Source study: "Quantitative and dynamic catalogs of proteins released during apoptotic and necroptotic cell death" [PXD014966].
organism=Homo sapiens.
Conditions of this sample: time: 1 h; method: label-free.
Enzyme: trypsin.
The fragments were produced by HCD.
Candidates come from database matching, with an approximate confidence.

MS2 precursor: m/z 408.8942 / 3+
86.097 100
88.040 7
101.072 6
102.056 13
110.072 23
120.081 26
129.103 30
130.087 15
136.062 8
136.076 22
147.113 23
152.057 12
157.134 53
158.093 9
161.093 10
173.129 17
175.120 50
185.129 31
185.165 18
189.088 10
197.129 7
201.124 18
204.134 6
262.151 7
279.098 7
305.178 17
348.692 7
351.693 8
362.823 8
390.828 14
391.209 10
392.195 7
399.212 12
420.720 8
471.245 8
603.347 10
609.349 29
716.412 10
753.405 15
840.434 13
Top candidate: ALVTSGSPLHSR
How sure: 99%
Modified residues: none
Calculated monoisotopic mass: 1223.6622 Da
Bonds covered: 9 of 11
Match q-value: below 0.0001
From protein: WD repeat- and FYVE domain-containing protein 4 (WDFY4, Q6ZS81)
Species: Homo sapiens
Marked peaks:
mz,ion
175.120,y1
262.151,y2
399.212,y3
609.349,y5
305.178,y5++
348.692,y6++
753.405,y7
840.434,y8
420.720,y8++
471.245,y9++
185.129,b2
158.093,y1-NH3
157.134,a2
161.093,int. TS-CO
173.129,int. VT-CO
189.088,int. TS
201.124,int. VT
86.097,imm. L/I
110.072,imm. H